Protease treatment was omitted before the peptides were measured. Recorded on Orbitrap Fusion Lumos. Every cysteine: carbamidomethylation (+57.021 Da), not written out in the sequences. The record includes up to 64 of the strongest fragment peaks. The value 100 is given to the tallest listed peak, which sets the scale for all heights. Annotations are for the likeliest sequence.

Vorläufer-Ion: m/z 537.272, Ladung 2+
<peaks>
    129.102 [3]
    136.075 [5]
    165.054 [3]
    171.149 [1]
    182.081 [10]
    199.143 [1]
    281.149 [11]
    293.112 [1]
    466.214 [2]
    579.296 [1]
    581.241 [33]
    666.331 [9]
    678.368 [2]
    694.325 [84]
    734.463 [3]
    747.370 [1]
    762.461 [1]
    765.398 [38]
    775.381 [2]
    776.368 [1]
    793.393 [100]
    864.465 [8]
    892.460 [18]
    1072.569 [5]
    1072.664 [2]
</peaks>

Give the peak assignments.
182.081,y1
281.149,y2
466.214,b4
581.241,b5
694.325,b6
793.393,b7
892.460,b8
775.381,b7-H2O
776.368,b7-NH3
666.331,a6
765.398,a7
864.465,a8
171.149,int. VV-CO
199.143,int. VV
136.075,immonium Y

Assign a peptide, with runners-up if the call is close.
DGRHDLVVY - almost certain

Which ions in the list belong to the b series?
b4, b5, b6, b7 and b8.

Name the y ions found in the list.
y1 and y2.

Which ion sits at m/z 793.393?
m/z 793.393 is b7: the first 7 residues (DGRHDLV), charge 1+.